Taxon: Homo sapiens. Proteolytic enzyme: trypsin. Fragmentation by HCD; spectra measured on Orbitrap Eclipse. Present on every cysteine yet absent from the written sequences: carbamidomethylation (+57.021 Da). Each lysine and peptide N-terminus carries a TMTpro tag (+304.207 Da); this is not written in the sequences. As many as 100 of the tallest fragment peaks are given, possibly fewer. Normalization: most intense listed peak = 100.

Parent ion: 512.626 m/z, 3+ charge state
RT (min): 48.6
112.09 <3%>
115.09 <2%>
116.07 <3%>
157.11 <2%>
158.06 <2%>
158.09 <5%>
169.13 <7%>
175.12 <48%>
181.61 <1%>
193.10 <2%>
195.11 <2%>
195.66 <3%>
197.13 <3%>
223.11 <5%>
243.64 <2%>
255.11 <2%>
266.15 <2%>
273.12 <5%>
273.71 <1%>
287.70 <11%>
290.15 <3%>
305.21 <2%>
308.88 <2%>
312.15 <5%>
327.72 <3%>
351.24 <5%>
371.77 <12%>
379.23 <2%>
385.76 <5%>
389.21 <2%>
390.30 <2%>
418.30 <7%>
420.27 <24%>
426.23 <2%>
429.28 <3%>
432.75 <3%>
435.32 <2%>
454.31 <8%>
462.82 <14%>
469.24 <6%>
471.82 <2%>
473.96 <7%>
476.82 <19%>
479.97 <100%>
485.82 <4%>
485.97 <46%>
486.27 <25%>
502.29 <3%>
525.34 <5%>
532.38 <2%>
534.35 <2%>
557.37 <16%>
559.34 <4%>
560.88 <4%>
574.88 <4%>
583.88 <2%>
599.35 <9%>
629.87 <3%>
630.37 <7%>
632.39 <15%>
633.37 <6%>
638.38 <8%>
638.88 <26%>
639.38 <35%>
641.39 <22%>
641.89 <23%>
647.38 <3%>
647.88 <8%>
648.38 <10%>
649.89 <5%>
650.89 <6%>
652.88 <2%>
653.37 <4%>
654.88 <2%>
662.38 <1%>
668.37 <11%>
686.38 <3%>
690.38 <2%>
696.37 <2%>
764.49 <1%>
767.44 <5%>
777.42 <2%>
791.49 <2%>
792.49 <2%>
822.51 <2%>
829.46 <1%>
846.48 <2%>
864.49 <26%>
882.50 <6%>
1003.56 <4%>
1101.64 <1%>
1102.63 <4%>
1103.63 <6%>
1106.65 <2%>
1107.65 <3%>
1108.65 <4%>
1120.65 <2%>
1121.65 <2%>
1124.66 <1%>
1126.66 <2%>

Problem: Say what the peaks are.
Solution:
- immonium R-NH3, 112.09
- y1-H2O, 157.11
- y1-NH3, 158.09
- int(PV-CO), 169.13
- y1, 175.12
- y3^2, 195.11
- int(PV), 197.13
- y4^2, 243.64
- y2-NH3, 273.12
- b2^2, 287.70
- y2, 290.15
- whole tag, 305.21
- int(PVD), 312.15
- b3-NH3^2, 327.72
- b4^2, 385.76
- y3, 389.21
- a1, 390.30
- b1, 418.30
- b5-H3PO4^2, 420.27
- y8-H3PO4^2, 432.75
- y4-NH3, 469.24
- b6-H3PO4^2, 476.82
- precursor-H3PO4^3, 479.97
- y4, 486.27
- b7-H3PO4^2, 525.34
- b2-NH3, 557.37
- b8-H3PO4^2, 574.88
- y5, 599.35
- b9-H3PO4^2, 632.39
- y6-H3PO4, 668.37
- y7-H3PO4, 767.44
- y8-H3PO4, 864.49

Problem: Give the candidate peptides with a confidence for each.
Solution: IRPVS[Phospho]LPVDR
ID confidence: 99%

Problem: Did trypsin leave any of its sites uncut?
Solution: There are none.

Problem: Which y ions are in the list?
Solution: y1, y2, y3, y4 and y5.

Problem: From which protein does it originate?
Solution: Rho GTPase-activating protein 29 (ARHGAP29, Q52LW3), residues 1015 to 1024.

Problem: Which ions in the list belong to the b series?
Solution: b1, b2 and b4.